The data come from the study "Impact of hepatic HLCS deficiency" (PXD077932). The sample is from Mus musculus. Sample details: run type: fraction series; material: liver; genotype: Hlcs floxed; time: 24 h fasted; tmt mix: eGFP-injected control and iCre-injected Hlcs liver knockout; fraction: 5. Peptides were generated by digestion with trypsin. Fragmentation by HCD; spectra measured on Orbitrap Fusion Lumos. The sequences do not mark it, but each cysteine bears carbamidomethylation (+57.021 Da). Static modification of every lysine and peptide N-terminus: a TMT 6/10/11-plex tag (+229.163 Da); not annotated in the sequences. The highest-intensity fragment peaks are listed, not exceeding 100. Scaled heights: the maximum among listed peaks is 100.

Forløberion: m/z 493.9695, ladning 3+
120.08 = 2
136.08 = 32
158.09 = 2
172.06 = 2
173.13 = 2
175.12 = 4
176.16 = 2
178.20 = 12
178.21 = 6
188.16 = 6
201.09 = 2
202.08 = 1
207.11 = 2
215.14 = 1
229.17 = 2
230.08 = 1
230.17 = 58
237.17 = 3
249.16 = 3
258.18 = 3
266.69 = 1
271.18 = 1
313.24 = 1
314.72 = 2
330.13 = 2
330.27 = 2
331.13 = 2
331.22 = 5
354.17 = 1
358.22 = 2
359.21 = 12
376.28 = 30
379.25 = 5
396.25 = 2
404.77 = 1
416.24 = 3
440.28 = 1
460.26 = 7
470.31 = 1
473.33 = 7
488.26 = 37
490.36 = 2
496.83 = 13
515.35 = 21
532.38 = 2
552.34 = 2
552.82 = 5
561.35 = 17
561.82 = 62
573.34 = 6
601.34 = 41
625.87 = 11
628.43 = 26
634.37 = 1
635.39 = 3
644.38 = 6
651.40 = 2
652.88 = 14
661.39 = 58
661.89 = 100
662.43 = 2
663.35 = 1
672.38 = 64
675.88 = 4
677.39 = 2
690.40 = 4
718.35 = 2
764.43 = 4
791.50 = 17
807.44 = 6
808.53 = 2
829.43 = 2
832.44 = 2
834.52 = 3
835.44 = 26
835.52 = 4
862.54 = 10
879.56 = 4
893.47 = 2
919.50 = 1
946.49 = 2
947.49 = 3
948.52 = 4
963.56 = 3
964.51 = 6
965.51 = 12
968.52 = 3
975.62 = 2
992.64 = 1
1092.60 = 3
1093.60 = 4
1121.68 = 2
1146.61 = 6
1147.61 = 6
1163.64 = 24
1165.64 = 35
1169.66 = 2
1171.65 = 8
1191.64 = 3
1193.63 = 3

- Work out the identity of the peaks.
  [(376.28, "y1 +K"), (532.38, "y2 +R"), (266.69, "y2 2+"), (808.53, "y4 +YL"), (404.77, "y4 2+"), (879.56, "y5 +A"), (440.28, "y5 2+"), (992.64, "y6 +L"), (496.83, "y6 2+"), (1121.68, "y7 +E"), (561.35, "y7 2+"), (359.21, "b1 +E"), (488.26, "b2 +E"), (601.34, "b3 +L"), (672.38, "b4 +A"), (835.44, "b5 +Y"), (948.52, "b6 +L"), (552.82, "b7 2+ +R"), (515.35, "y2-NH3"), (258.18, "y2-NH3 2+"), (628.43, "y3-NH3"), (314.72, "y3-NH3 2+"), (791.50, "y4-NH3"), (396.25, "y4-NH3 2+"), (862.54, "y5-NH3"), (975.62, "y6-NH3"), (552.34, "y7-H2O 2+"), (331.22, "a1"), (460.26, "a2"), (573.34, "a3"), (644.38, "a4"), (807.44, "a5"), (136.08, "Y immonium"), (230.17, "tag ion")]

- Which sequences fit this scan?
  EELAYLRK
Estimated confidence: 99%

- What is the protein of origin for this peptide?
  Keratin, type I cytoskeletal 42 (Krt42, Q6IFX2), residues 223 to 230 (not unique: other genes encoding it, 1).

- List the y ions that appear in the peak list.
  y1, y2, y4, y5, y6 and y7.

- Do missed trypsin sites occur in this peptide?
  The enzyme failed to cut after R7, giving a count of 1.